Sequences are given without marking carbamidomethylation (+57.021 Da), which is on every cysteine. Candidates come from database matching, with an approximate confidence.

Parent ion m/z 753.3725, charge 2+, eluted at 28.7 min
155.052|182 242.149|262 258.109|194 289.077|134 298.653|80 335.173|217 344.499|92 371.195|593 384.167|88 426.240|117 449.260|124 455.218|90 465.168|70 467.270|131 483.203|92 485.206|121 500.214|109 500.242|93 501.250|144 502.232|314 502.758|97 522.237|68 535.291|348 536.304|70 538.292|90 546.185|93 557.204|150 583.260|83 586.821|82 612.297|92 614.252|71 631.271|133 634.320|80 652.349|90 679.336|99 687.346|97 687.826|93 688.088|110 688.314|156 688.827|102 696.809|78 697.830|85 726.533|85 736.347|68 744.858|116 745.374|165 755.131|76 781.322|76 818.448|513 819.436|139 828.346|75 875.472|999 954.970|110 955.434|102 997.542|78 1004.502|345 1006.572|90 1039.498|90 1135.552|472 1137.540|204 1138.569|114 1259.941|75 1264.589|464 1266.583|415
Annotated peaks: 242.149: b2, 258.109: internal QE, 335.173: y3, 371.195: b3, 485.206: b4-17, 502.232: b4, 502.758: y10^2+, 535.291: y5, 614.252: b5-17, 631.271: b5, 687.826: y13-18^2+, 688.314: y13-17^2+, 744.858: parent-17^2+, 818.448: y8, 875.472: y9, 1004.502: y10, 1135.552: y11, 1264.589: y12
Possible identities:
* LQEMEGPSVSIMGK, probability 99%
Mods: none
Molecular formula: C63H108N16O22S2
Monoisotopic mass: 1504.7266 Da
Mass error: +2.6 ppm
Intensity explained: 53%
Bond coverage: 7 of 13
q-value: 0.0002
Taxon: Ovis aries
Precursor neutral mass: 1504.730 Da
Order taken from the database: L1-Q2, P7-V9, S10-I11, M12-K14

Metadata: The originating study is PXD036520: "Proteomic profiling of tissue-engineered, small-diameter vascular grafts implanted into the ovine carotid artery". The sample material stems from Ovis aries. Protein cleavage by trypsin. Instrument for these spectra: timsTOF Pro.